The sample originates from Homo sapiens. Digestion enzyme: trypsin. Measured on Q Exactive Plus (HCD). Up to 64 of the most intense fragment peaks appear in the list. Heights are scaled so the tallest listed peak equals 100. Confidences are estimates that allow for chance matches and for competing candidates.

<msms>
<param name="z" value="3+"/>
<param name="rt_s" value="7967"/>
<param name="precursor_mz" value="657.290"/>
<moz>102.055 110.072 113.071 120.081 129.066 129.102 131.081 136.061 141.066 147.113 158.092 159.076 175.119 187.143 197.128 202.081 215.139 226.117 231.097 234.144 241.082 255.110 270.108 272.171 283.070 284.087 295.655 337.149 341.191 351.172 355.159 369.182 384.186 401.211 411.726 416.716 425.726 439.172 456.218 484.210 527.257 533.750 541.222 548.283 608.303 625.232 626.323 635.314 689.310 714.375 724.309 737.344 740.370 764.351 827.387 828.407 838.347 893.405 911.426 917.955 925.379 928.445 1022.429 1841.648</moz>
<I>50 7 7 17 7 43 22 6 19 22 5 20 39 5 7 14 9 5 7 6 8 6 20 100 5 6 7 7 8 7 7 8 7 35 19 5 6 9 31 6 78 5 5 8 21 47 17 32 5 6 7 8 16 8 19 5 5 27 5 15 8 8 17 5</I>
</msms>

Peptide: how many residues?
The peptide is 15 residues long.

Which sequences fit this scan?
[Gln->pyro-Glu]-QRKT[Phospho]EELEEESFPER
Assignment confidence: 0.99
Alternative assignments: none

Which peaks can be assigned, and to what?
ion	m/z
imm E	102.06
imm F	120.08
y1-NH3	158.09
y1	175.12
b6-H3PO4^2	369.18
y3-NH3	384.19
y3	401.21
b7-H3PO4^2	425.73
y4	548.28
b5-H3PO4	608.30
y5	635.31
b6-H3PO4	737.34
y6	764.35
y7	893.41
y8	1022.43
Likely also present: GTENGVNGTLTSNVADS[Phospho]PR (3+, m/z 656.96): b2 159.08, y2 272.17, y3 439.17, y5 625.23, y7 838.35, y8 925.38